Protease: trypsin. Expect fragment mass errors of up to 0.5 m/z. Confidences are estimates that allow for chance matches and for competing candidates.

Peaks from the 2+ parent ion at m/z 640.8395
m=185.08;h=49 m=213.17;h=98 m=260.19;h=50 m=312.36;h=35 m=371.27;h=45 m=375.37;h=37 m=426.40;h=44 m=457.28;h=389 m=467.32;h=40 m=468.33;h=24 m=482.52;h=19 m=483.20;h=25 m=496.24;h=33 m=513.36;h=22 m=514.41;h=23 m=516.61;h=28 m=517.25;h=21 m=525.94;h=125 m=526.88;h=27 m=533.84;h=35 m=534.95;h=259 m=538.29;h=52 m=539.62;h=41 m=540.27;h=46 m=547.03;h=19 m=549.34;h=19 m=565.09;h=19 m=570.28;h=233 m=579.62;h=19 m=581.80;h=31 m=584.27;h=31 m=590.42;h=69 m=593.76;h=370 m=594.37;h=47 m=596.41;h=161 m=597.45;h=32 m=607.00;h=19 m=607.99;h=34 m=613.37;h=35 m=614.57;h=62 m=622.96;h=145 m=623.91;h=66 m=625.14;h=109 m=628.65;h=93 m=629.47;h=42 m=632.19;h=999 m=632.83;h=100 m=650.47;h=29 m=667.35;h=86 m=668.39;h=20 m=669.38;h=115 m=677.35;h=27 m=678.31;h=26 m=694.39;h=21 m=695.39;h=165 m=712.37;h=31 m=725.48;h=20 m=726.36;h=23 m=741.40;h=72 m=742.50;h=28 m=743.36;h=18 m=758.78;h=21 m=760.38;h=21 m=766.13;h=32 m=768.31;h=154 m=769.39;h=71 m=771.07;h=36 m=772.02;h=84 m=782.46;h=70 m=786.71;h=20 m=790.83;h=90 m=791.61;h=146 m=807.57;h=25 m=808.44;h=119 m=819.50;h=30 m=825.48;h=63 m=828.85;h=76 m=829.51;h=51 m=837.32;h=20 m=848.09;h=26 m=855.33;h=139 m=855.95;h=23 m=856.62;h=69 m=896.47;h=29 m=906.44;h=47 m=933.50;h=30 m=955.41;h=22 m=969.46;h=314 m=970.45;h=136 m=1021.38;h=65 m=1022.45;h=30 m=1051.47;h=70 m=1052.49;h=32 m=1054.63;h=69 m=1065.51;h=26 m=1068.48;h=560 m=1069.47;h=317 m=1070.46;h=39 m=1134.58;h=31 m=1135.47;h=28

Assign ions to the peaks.
260.19,y2
538.29,y4
667.35,y5
768.31,y6
855.33,y7
969.46,y8
1068.48,y9
534.95,y9^2
213.17,b2
312.36,b3
426.40,b4
513.36,b5
743.36,b7
906.44,b8
1021.38,b9
1134.58,b10
1051.47,y9-17
525.94,y9-18^2
496.24,b5-17
596.41,b6-18
726.36,b7-17
185.08,a2
632.19,prec-18^2
597.45,b6-18 iso1
668.39,y5 iso1
769.39,y6 iso1
970.45,y8 iso1
1022.45,b9 iso1
1052.49,y9-17 iso1
1069.47,y9 iso1
1135.47,b10 iso1

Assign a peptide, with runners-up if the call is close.
LVVNSTEYDIK
Posterior probability: 0.99

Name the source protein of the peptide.
Calcium uniporter protein (CGI_10005386, K1QGP7), residues 128 to 138; it is shared, with other genes numbering 1.

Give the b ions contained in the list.
b2, b3, b4, b5, b7, b8, b9 and b10.